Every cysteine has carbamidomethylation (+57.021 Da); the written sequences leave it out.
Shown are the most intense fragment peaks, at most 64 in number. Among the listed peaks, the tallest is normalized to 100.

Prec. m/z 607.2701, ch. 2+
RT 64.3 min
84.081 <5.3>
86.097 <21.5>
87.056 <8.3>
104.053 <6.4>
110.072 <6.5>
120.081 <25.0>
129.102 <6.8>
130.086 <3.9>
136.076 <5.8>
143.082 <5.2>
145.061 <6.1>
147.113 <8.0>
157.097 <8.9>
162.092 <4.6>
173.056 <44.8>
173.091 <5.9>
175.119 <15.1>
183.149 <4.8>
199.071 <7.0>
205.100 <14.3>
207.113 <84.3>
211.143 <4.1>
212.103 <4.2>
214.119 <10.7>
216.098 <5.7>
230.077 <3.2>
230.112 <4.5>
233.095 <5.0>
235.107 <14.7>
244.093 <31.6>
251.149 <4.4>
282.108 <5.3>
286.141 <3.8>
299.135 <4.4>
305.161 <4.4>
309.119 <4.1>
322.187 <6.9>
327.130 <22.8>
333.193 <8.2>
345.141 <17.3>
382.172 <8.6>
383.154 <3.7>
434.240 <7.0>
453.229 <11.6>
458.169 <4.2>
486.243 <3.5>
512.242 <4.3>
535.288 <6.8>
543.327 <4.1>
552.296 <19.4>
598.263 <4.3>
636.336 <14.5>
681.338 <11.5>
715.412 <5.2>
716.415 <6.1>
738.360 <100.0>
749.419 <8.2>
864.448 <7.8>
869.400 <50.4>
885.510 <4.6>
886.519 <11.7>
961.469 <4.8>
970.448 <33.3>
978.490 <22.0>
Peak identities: y6 = 738.360; y7 = 869.400; b2 = 173.056; y8 = 970.448; b3 = 244.093; imm(F) = 120.081; b4-H2O = 327.130; y4 = 552.296; b4 = 345.141; y1 = 175.119; int TM-CO = 205.100; y3 = 453.229; y5 = 681.338; y2 = 322.187; imm(M) = 104.053; a2 = 145.061; int AT = 173.091; a3 = 216.098; int TM = 233.095; int GAT = 230.112; y2-NH3 = 305.161; parent-H2O^2 = 598.263; y9-H2O^2 = 512.242; b5-H2O = 458.169; int GAT-H2O = 212.103; int GEV = 286.141
Putative IDs:
#1 DGATMGEVMFR 0.99
PTMs: none
Elemental formula: C50H80N14O17S2
Precursor mass error: -0.9 ppm
Matched intensity: 56%
Residues whose order the peaks leave open: D1-G2
Likely interfering peptide: AAALGLTAPISAR, charge 2, m/z 606.36; its peaks: b2 = 143.082; b3 = 214.119; y5 = 543.327; y7 = 715.412; y9 = 885.510

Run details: Species of origin: Methylocystis hydrogenophila. Conditions of this sample: strain: SC2; material: cells. Digestion of the proteins employed trypsin. Recorded on Q Exactive.